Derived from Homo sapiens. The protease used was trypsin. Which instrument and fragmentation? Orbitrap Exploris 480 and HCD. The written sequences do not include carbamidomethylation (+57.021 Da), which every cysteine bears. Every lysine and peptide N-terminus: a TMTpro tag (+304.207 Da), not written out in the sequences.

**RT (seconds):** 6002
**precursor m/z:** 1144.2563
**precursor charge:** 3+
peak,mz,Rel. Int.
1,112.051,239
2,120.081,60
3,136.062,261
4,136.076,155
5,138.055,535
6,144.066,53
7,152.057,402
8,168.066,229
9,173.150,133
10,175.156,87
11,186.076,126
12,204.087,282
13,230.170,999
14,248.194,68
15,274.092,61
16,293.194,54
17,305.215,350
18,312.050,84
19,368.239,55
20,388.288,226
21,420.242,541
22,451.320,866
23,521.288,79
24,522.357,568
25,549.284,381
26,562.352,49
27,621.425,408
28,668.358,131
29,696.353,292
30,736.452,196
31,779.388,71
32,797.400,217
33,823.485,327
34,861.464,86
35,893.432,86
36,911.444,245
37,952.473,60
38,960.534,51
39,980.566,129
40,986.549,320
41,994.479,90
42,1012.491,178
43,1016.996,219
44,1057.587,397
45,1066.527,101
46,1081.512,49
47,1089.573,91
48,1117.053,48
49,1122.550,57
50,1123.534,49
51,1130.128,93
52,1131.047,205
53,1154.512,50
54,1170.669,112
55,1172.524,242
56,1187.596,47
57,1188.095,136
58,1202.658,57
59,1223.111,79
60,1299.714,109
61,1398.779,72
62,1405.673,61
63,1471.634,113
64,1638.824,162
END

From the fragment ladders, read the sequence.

Neutral precursor mass: 3429.747 Da, from m/z 1144.2563 at charge 3+.

Reading from the C-terminal end, the y series starts at water plus a proton (19.018):
y1 451.320: +432.302 = K(+304.21)
y2 522.357: +71.037 = A
y3 621.425: +99.068 = V
y4 736.452: +115.027 = D
y5 823.485: +87.033 = S
y6 986.549: +163.064 = Y
y7 1057.587: +71.038 = A
y8 1170.669: +113.082 = L/I
y9 1299.714: +129.045 = E
y10 1398.779: +99.065 = V
Subtracting the last y ion from MH+: 2031.98 = residues left unassigned

From a start of one proton (1.007), the b ions read from the N-terminal end:
b1 420.242: +419.235 = D with the terminal +304.21
b2 549.284: +129.042 = E
b3 696.353: +147.069 = F
b4 797.400: +101.047 = T
b5 911.444: +114.044 = N
b6 1012.491: +101.047 = T
b7 1172.524: +160.033 = C(+57.02)
b? 1471.634: +299.110 = residues left unassigned

b 1471.634 plus y 1398.779 differs from the neutral mass plus two protons by 561.35 = maybe E + K(+304.21); order not shown

Putting the steps together: DEFTNTC[299.110 Da][561.35 Da]VELAYSDVAK. This is not a full sequence. Mass does not tell L from I, so L stands for either.

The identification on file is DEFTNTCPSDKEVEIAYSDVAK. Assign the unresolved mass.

Gap 299.110 -> PSD (299.112)
Gap 561.35 -> K[TMTpro]E (561.345)
The peptide's calculated mass is 3429.743 Da.

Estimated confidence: 99%
Peaks accounted for: 451.32 -> y1; 522.36 -> y2; 420.24 -> b1; 621.43 -> y3; 1057.59 -> y7; 549.28 -> b2; 305.22 -> whole tag; 823.49 -> y5; 986.55 -> y6; 696.35 -> b3; 911.44 -> b5; 1172.52 -> b7; 1017.00 -> b12++; 797.40 -> b4; 1131.05 -> b14++; 736.45 -> y4; 1012.49 -> b6; 136.08 -> imm(Y); 668.36 -> a3; 980.57 -> y12++; 1471.63 -> b10; 1170.67 -> y8; 1299.71 -> y9; 1066.53 -> b13++; 1130.13 -> y15++; 994.48 -> b6-H2O; 861.46 -> internal-PSDKE; 893.43 -> b5-H2O; 1223.11 -> b16++; 521.29 -> a2; 1398.78 -> y10; 779.39 -> b4-H2O; 1405.67 -> b19++; 952.47 -> b11++; 120.08 -> imm(F); 960.53 -> internal-PSDKEV; 1154.51 -> b7-H2O; 562.35 -> internal-KE; 1187.60 -> b15++